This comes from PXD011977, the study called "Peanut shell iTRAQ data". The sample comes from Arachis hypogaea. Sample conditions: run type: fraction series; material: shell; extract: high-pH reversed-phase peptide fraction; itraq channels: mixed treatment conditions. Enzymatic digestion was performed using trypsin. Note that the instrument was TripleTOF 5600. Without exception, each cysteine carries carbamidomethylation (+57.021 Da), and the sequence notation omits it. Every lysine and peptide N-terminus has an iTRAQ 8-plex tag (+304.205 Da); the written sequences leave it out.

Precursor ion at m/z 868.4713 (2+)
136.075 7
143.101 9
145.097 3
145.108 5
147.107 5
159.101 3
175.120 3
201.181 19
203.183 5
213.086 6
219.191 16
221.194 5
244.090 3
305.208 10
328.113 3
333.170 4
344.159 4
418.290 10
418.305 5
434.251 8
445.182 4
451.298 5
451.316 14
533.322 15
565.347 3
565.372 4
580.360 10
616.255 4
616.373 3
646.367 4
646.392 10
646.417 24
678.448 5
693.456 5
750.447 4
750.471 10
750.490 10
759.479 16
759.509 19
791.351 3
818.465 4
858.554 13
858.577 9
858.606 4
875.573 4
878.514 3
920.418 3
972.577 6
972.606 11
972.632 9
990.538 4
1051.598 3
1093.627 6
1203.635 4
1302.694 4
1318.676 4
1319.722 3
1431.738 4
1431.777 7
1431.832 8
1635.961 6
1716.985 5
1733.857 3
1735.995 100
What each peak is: 451.32 = y1 | 1318.68 = y8 | 418.29 = b1 | 678.45 = b3
Putative IDs:
1. IFIEEDFSK, fair
Measured neutral mass: 1734.928 Da